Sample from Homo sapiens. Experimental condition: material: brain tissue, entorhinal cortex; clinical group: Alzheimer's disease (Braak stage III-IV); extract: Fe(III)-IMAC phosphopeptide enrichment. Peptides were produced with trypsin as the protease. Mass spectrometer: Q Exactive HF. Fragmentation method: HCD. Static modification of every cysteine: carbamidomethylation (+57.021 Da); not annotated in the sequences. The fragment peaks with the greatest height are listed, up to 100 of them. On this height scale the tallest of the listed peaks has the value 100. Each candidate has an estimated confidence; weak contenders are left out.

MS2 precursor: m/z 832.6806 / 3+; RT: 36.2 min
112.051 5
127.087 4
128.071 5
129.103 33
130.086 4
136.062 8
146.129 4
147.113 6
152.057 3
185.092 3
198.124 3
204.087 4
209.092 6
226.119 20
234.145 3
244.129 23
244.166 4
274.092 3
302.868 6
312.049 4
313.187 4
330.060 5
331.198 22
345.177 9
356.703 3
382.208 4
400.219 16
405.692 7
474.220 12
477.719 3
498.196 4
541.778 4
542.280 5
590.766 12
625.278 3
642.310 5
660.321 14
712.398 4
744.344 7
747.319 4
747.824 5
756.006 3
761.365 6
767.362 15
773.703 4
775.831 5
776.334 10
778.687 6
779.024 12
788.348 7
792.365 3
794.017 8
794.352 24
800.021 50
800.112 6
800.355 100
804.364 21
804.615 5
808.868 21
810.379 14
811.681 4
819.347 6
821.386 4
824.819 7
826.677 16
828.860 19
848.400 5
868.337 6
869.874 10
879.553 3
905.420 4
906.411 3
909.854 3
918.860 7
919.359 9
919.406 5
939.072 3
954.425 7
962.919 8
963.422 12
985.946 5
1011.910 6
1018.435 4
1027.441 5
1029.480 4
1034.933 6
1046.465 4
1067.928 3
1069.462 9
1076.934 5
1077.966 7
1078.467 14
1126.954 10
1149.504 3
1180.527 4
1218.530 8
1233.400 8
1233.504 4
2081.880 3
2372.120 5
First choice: DKTESVTSGPM[Oxidation]S[Phospho]PEGSPSKS[Phospho]PSK
Certainty: very high
Other possibilities: none close
Modifications: oxidation on M11, phosphorylation on S12 and phosphorylation on S20
Calculated mass: 2495.0176 Da
Cleavages seen: 15 of 22
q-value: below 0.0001
Protein: Beta-adducin (ADD2, P35612)
Order taken from the database: D1-K2, S5-V6, P10-M11, P13-E14, G15-S16, P17-K19
Annotation: y1 +K = 147.113; y2 +S = 234.145; y3 +P = 331.198; y4 +S[Phospho] = 498.196; y7 +PSK = 810.379; y7²⁺ = 405.692; y9 +GS = 954.425; y9²⁺ = 477.719; y11 +PE = 1180.527; y11²⁺ = 590.766; y15²⁺ = 824.819; y16²⁺ +S = 868.337; y17²⁺ +T = 918.860; y19²⁺ +SV = 1011.910; y21²⁺ +TE = 1126.954; b2 +DK = 244.129; b3 +T = 345.177; b4 +E = 474.220; b6 +SV = 660.321; b7 +T = 761.365; b8 +S = 848.400; b9 +G = 905.420; b11 +PM[Oxidation] = 1149.504; y1-H2O = 129.103; y1-NH3 = 130.086; y3-H2O = 313.187; y4-H3PO4 = 400.219; y7-H3PO4 = 712.398; y7-H2O = 792.365; y7-H3PO4²⁺ = 356.703; y11-H3PO4²⁺ = 541.778; y12-H3PO4²⁺ = 625.278; y14-H3PO4²⁺ = 747.319; y15-H3PO4²⁺ = 775.831; y16-H3PO4²⁺ = 819.347; y17-H3PO4²⁺ = 869.874; y17-H2O²⁺ = 909.854; y18-H3PO4²⁺ = 919.406; y19-H3PO4²⁺ = 962.919; y20-H3PO4²⁺ = 1027.441; y21-H3PO4²⁺ = 1077.966; b2-H2O = 226.119; b6-H2O = 642.310; b7-NH3 = 744.344; b12-H3PO4 = 1218.530; prec-H3PO4³⁺ = 800.021; prec-H2O³⁺ = 826.677; SP internal = 185.092; y11-H3PO4²⁺ iso1 = 542.280; y14-H3PO4²⁺ iso1 = 747.824; prec-H3PO4³⁺ iso1 = 800.355; y17²⁺ iso1 = 919.359; y19-H3PO4²⁺ iso1 = 963.422; y21-H3PO4²⁺ iso1 = 1078.467